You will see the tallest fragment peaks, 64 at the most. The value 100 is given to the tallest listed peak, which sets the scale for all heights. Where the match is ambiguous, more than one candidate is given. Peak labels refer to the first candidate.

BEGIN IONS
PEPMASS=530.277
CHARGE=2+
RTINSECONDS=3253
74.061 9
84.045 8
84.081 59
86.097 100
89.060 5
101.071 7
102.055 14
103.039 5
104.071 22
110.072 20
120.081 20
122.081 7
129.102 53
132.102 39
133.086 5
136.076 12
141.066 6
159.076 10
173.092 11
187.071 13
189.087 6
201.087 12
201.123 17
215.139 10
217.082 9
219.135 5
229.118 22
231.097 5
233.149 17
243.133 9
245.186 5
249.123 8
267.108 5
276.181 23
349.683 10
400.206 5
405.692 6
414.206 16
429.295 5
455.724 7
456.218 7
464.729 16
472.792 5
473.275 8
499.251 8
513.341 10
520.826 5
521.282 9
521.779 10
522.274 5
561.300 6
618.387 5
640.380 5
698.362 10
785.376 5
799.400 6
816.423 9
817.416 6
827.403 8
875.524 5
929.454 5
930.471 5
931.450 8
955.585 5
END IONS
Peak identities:
132.102 → y1 +L
233.149 → y2 +T
499.251 → y4 +HE
816.423 → y7 +GFL
931.450 → y8 +D
561.300 → b5
698.362 → b6 +H
349.683 → b6²⁺
827.403 → b7 +E
414.206 → b7²⁺
464.729 → b8²⁺ +T
215.139 → y2-H2O
405.692 → b7-NH3²⁺
455.724 → b8-H2O²⁺
456.218 → b8-NH3²⁺
231.097 → internal ET
267.108 → internal HE
74.061 → Imm-T
84.045 → Imm-E-H2O
84.081 → Imm-K-NH3
86.097 → Imm-L/I
102.055 → Imm-E
110.072 → Imm-H
120.081 → Imm-F
Candidate: KDGFLHETL 99%
Elemental formula: C48H74N12O15; Calculated monoisotopic mass: 1058.5397 Da; Matched intensity: 52%; Backbone bonds with an ion: 6 of 8; Protein: Protein FRG1 (FRG1, Q14331); Species: Homo sapiens; Measured neutral mass: 1058.539 Da

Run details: Species: Homo sapiens. Experimental condition: strain: HMy2.C1R transfected with HLA-B*40:02; material: B lymphoblastoid cells; extract: HLA class I-bound peptides (W6/32 immunoaffinity, acid elution). The analysis was done without digesting the sample with a protease. These are HCD spectra acquired on Q Exactive.